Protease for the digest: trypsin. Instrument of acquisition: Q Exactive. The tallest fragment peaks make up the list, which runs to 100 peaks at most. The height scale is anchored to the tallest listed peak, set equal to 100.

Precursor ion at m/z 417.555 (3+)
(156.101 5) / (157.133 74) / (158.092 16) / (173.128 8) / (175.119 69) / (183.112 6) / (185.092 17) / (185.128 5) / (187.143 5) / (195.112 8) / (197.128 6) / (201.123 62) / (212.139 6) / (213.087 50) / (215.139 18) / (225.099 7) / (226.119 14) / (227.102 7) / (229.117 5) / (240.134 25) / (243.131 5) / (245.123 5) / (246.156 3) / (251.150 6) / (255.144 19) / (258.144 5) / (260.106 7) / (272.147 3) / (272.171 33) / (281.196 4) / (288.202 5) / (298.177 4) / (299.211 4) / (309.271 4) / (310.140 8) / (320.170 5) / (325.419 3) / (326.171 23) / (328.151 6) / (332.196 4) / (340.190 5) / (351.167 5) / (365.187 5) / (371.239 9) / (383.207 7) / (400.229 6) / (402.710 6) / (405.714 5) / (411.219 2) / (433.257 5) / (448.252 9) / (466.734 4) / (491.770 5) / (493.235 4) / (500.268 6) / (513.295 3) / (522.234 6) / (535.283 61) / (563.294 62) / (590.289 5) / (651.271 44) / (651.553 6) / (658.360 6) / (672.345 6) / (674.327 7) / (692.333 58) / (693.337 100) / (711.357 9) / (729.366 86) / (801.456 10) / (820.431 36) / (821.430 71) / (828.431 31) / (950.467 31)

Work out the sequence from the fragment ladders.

The 3+ precursor ion, m/z 417.555, has neutral mass 1249.643 Da.

Reading the y ions from the C-terminus, with water plus a proton (19.018) as the start:
y1 175.119: +156.101 = R
y(n) 448.252: +273.133 = a gap that fits C(+57.02) + L/I (order open)
y(n) 535.283: +87.031 = S
y(n) 672.345: +137.062 = H
y(n) 729.366: +57.021 = G
y(n) 828.431: +99.065 = V
Step from the last y ion to MH+: 422.22 = a gap of unknown composition

b series (read from the N-terminus; start 1.007, a proton):
b2 195.112: +194.105 = possibly P + P
b3 310.140: +115.028 = D

The complement of y 828.431 lies 113.09 from b 310.140: L/I

These steps get as far as [gap 194.105]DLVGHS[gap 273.133]R, leaving the gaps open. Any L could be I.

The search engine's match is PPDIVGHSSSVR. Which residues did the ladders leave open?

PP accounts for the 194.105 gap (calc. 194.106).
SSV accounts for the 273.133 gap (calc. 273.132).
The whole peptide comes to 1249.641 Da, against 1249.643 measured.

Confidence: secure, 99%
Fragment annotation: y1 at 175.119, y4 at 448.252, y5 at 535.283, y6 at 672.345, y7 at 729.366, y7^2 at 365.187, y8 at 828.431, b2 at 195.112, b3 at 310.140, y1-17 at 158.092, y7-18 at 711.357, y8-18^2 at 405.714, internal PDI at 326.171